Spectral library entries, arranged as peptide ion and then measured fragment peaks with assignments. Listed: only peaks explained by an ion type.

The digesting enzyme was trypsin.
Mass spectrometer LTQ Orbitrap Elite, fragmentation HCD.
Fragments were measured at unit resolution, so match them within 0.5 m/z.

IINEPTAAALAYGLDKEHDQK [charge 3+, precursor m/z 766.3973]
199.18 550 a2
227.22 268 b2
275.15 92 y2
341.23 158 b3
390.16 42 y3
453.36 43 b4-17
470.23 57 b4
527.32 58 y4
610.30 116 y17^3
656.42 50 y5
744.51 50 y13^2
757.89 108 b15^2
780.30 92 y14^2
784.43 41 y6
866.22 105 y16^2
899.31 45 y7
905.86 85 y17-18^2 or y17-17^2
914.77 929 y17^2
945.57 150 b18-18^2
970.25 103 y18-18^2
979.41 189 y18^2
1027.46 119 y19-18^2 or y19-17^2
1036.39 999 y19^2
1069.59 91 y9
1092.89 115 y20^2
1232.60 75 y10
1303.81 61 y11
1416.90 42 y12
Confidence in the match: almost certain

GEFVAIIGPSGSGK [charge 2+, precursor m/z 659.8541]
120.08 457 imm(F)
147.13 151 y1
159.06 116 a2
187.14 297 b2
204.12 170 y2
334.08 386 b3
405.28 226 a4
433.30 143 b4
476.18 174 a5
504.27 253 b5
505.34 96 b5 M+1
532.31 442 y6
571.31 125 y7-18
589.33 999 y7
590.33 199 y7 M+1
617.37 103 b6
702.40 608 y8
703.43 138 y8 M+1
815.49 350 y9
816.52 93 y9 M+1
886.53 484 y10
887.49 124 y10 M+1
985.65 111 y11
Confidence in the match: almost certain

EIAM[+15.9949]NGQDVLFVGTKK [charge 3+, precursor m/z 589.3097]
147.10 99 y1
215.23 679 a2
225.14 90 b2-18
243.14 149 b2
340.30 125 y6^2
396.94 138 y7^2
433.27 426 y4
443.23 107 b4-18
446.45 83 y8^2
508.78 318 y14^3
532.35 340 y5
533.30 122 y5 M+1
596.42 237 y11^2
653.60 708 y12^2
679.46 565 y6
680.51 206 y6 M+1
726.89 274 y13^2
732.33 111 a7
762.65 999 y14^2
792.54 422 y7
793.60 252 y7 M+1
857.38 77 b8-18
875.39 82 b8
891.57 94 y8
1006.72 189 y9
1007.65 80 y9 M+1
Confidence in the match: almost certain